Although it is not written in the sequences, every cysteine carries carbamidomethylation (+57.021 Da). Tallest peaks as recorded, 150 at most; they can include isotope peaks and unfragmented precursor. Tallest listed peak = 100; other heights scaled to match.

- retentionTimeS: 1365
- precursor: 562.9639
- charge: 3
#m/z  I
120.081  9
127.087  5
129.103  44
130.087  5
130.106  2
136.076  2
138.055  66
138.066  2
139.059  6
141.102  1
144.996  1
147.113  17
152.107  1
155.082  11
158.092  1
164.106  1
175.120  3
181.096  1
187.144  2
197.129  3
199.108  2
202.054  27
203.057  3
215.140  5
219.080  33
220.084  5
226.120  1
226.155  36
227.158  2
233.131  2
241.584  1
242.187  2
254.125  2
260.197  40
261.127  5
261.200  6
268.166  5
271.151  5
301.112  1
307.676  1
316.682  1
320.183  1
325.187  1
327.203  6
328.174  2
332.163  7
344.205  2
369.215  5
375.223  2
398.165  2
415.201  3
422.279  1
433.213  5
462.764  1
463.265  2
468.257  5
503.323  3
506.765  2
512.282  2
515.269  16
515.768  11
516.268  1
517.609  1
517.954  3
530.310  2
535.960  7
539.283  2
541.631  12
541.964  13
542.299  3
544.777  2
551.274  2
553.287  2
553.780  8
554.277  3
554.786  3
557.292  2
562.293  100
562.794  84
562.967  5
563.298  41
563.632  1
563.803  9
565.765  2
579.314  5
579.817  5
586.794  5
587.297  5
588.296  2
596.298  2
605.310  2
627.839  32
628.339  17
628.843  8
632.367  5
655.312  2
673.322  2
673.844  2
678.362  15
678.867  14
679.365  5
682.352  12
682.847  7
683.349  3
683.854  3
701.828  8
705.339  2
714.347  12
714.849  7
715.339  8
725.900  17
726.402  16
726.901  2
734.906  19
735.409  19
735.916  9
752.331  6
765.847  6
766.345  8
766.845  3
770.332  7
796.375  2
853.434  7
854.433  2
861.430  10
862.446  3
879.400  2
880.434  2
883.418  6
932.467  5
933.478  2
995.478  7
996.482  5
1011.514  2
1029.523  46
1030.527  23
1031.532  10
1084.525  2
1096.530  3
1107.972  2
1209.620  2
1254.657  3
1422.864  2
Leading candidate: AM(ox)LTPKPAGGDEKDIK (0.99)
Calculated mass: 1685.8658 Da; Precursor mass error: +2.4 ppm; Bonds covered: 13 of 15
Annotation:
147.113  y1
260.197  y2
375.223  y3
503.323  y4
632.367  y5
316.682  y5++
861.430  y8
932.467  y9
1029.523  y10
515.269  y10++
579.314  y11++
1254.657  y12
627.839  y12++
678.362  y13++
734.906  y14++
539.283  y15+++
219.080  b2
332.163  b3
433.213  b4
714.347  b14++
129.103  y1-H2O
130.087  y1-NH3
242.187  y2-H2O
307.676  y5-H2O++
1011.514  y10-H2O
725.900  y14-H2O++
155.082  b2-CH4SO
268.166  b3-CH4SO
369.215  b4-CH4SO
415.201  b4-H2O
705.339  b14-H2O++
541.631  p-CH4SO+++
557.292  p-NH3+++
562.967  p+++
181.096  internal TP-H2O
187.144  internal LT-CO
197.129  internal LT-H2O
199.108  internal TP
215.140  internal LT
226.120  internal PAG
226.155  internal PK
233.131  internal M(ox)L-CO
261.127  internal M(ox)L
301.112  internal AGGD
327.203  internal TPK
398.165  internal PAGGD
130.106  y1-H2O iso1
220.084  b2 iso1
227.158  internal PK iso1
261.200  y2 iso1
515.768  y10++ iso1
516.268  y10++ iso2
541.964  p-CH4SO+++ iso1
542.299  p-CH4SO+++ iso2
579.817  y11++ iso1
628.339  y12++ iso1
628.843  y12++ iso2
678.867  y13++ iso1
679.365  y13++ iso2
714.849  b14++ iso1
726.402  y14-H2O++ iso1
726.901  y14-H2O++ iso2
735.409  y14++ iso1
735.916  y14++ iso2
933.478  y9 iso1
1030.527  y10 iso1
1031.532  y10 iso2

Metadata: The sample material stems from Homo sapiens. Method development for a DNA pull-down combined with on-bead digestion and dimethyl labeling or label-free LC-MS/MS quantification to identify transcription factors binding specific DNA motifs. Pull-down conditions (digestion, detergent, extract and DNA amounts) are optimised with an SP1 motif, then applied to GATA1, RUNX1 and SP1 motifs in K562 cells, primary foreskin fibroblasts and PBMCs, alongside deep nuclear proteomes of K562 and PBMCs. Conditions of this sample: treatment: SP1 motif DNA; method: label-free; digestion: trypsin and LysC. Cleaved with trypsin. The fragments were produced by HCD.